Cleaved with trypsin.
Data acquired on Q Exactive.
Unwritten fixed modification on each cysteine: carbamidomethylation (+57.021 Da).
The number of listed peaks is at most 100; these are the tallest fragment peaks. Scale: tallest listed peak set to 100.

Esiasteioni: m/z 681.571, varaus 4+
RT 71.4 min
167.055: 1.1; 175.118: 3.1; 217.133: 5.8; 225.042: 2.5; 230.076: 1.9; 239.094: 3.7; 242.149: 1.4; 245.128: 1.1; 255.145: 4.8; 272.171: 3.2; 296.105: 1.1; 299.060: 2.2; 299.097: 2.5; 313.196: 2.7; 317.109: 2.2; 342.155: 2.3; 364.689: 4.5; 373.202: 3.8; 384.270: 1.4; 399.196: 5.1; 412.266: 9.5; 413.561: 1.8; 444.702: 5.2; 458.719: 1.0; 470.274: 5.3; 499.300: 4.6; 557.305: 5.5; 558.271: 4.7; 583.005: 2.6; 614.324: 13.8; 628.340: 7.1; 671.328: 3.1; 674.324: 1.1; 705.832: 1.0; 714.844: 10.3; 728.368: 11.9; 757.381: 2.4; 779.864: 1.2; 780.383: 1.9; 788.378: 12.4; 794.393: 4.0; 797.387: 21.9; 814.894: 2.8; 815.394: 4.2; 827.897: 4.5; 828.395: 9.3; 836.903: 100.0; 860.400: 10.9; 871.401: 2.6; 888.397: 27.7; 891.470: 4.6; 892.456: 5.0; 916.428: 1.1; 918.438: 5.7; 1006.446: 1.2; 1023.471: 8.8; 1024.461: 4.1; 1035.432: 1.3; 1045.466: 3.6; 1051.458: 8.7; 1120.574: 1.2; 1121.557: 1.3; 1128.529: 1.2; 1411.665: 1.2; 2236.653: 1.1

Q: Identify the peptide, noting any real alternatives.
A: RGVVSDNCYPFSGREQNEASPTPR [0.99]

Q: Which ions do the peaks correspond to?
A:
m/z 175.118: y1+ +R
m/z 272.171: y2+ +P
m/z 470.274: y4+ +PT
m/z 557.305: y5+ +S
m/z 628.340: y6+ +A
m/z 757.381: y7+ +E
m/z 1128.529: y10+ +EQN
m/z 671.328: y12++ +GR
m/z 714.844: y13++ +S
m/z 788.378: y14++ +F
m/z 836.903: y15++ +P
m/z 558.271: y15+++
m/z 918.438: y16++ +Y
m/z 313.196: b3+ +RGV
m/z 412.266: b4+ +V
m/z 499.300: b5+ +S
m/z 614.324: b6+ +D
m/z 728.368: b7+ +N
m/z 364.689: b7++
m/z 888.397: b8+ +C
m/z 444.702: b8++
m/z 1051.458: b9+ +Y
m/z 255.145: y2-NH3+
m/z 1411.665: y13-NH3+
m/z 705.832: y13-H2O++
m/z 779.864: y14-NH3++
m/z 827.897: y15-H2O++
m/z 828.395: y15-NH3++
m/z 384.270: a4+
m/z 860.400: a8+
m/z 1023.471: a9+
m/z 217.133: int. PF-CO
m/z 230.076: int. DN
m/z 245.128: int. PF
m/z 299.097: int. SDN-H2O
m/z 317.109: int. SDN
m/z 674.324: int. PFSGRE

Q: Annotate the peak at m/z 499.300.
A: m/z 499.300 represents b5+, namely the first 5 residues (RGVVS), charge 1+.

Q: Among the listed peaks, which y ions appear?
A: y1, y2, y4, y5, y6, y7, y10, y12, y13, y14, y15 and y16.

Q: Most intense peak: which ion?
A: That peak, m/z 836.903, is y15++: the last 15 residues (PFSGREQNEASPTPR), charge 2+.